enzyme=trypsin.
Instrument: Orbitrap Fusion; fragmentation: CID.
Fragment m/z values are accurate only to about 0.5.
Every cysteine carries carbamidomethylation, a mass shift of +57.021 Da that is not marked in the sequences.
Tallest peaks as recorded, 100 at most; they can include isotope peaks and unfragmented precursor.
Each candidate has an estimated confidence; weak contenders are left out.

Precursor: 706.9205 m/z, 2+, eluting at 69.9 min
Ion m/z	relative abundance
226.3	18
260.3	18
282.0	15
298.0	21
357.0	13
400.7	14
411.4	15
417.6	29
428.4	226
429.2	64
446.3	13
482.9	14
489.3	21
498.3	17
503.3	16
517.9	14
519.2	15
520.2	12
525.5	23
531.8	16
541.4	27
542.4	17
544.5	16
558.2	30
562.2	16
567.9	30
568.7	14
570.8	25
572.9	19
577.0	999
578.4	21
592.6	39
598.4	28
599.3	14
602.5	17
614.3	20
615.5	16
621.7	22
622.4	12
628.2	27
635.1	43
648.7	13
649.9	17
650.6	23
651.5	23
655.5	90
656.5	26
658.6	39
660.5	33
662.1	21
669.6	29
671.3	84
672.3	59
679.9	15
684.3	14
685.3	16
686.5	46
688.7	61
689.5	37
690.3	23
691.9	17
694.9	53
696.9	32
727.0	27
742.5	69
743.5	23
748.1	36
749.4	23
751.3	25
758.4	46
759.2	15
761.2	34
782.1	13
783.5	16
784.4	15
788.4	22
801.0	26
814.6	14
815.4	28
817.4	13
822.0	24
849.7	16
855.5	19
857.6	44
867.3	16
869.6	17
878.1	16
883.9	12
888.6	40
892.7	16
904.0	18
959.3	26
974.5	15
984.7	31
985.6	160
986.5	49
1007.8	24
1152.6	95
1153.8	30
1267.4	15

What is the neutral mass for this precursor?
Taking the proton mass 1.00728 off the m/z and then multiplying by 2 gives 1411.826 Da.

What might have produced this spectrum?
1. LFPAEISGGIPALK | 99%

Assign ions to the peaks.
428.4 = y4, 541.4 = y5, 558.2 = b5, 577.0 = y12++, 598.4 = y6, 599.3 = y6 isotope, 655.5 = y7, 656.5 = y7 isotope, 671.3 = b6, 742.5 = y8, 743.5 = y8 isotope, 758.4 = b7, 815.4 = b8, 984.7 = y10, 985.6 = b10, 986.5 = b10 isotope, 1152.6 = y12